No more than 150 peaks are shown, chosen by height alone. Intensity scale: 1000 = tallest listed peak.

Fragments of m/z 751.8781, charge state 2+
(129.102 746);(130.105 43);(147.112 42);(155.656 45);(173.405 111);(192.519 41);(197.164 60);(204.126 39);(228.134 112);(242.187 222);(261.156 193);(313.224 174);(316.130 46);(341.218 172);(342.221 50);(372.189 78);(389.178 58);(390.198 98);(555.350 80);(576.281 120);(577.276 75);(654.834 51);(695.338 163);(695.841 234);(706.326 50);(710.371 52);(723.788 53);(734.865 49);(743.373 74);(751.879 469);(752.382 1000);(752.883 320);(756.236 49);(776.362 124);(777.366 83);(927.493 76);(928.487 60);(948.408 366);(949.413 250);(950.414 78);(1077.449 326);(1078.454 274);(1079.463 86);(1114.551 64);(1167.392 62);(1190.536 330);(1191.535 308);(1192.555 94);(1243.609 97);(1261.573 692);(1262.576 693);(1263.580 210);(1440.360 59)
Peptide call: LKALEGDAEWENK
Reliability: confident
Elemental formula: C66H103N17O23
Precursor error: +0.2 ppm
Intensity explained: 70%
Protein match: Elongation factor Tu (tuf, A0A0D8FWX0)
Residues: 177-189
Organism: Ferrimicrobium acidiphilum
Observed mass: 1501.742 Da
Fragment matches: y1-H2O (129.102), y1-H2O isotope (130.105), y1 (147.112), b2 (242.187), y2 (261.156), b3 (313.224), internal EW (316.130), y3-H2O (372.189), y3 (390.198), b5 (555.350), y4 (576.281), y12^2 (695.338), y12^2 isotope (695.841), b7-NH3 (710.371), precursor-NH3^2 (743.373), precursor^2 (751.879), y6 (776.362), y6 isotope (777.366), y8 (948.408), y8 isotope (949.413), y8 2nd isotope (950.414), y9 (1077.449), y9 isotope (1078.454), y9 2nd isotope (1079.463), y10 (1190.536), y10 isotope (1191.535), y11 (1261.573), y11 isotope (1262.576), y11 2nd isotope (1263.580)

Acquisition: The sample was obtained from Ferrimicrobium acidiphilum DSM 19497. Experimental condition: strain: DSM 19497; material: cells. The protease used was trypsin. Setup: Orbitrap Fusion, HCD.